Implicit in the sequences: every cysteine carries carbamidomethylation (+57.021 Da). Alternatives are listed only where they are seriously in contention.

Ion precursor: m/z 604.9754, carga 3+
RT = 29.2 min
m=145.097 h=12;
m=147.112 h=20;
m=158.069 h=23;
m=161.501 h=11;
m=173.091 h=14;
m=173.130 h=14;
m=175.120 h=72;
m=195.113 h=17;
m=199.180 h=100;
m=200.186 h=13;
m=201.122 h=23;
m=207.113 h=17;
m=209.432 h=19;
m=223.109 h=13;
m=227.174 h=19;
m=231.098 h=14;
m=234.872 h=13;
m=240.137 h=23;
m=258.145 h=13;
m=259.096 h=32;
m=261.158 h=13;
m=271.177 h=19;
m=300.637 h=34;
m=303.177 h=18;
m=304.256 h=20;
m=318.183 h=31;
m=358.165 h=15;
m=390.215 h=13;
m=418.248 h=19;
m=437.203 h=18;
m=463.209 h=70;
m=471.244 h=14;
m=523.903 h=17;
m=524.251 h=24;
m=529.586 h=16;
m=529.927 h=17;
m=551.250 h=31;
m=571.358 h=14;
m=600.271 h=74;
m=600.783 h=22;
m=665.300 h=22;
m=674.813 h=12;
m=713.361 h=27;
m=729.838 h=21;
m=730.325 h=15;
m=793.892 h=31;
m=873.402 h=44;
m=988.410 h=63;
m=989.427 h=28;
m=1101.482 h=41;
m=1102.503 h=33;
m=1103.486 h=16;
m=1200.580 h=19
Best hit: LLKEEVLDCLHCQR
Match confidence: 99%
Could also be: none in contention
Elemental formula: C76H129N23O24S2
Monoisotopic mass: 1811.9022 Da
Precursor mass error: +1.2 ppm
Matched intensity: 52%
Bonds covered: 11 of 13
Taxon: Homo sapiens
Measured neutral mass: 1811.904 Da
Order taken from the database: D8-C9
Explained peaks:
175.120,y1
199.180,a2
227.174,b2
240.137,int. KE-H2O
258.145,int. KE
300.637,y4^2
303.177,y2
463.209,y3
471.244,int. EEVL
529.586,y12^3
551.250,y8^2
600.271,y4
600.783,y9^2
665.300,y10^2
713.361,y5
729.838,y11^2
988.410,y7
1101.482,y8
1200.580,y9

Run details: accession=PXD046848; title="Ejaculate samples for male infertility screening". Sample species: Homo sapiens. Experimental condition: material: spermatozoa; clinical group: healthy normozoospermic fertile. Enzyme used for proteolysis: trypsin. Measured on Q Exactive HF.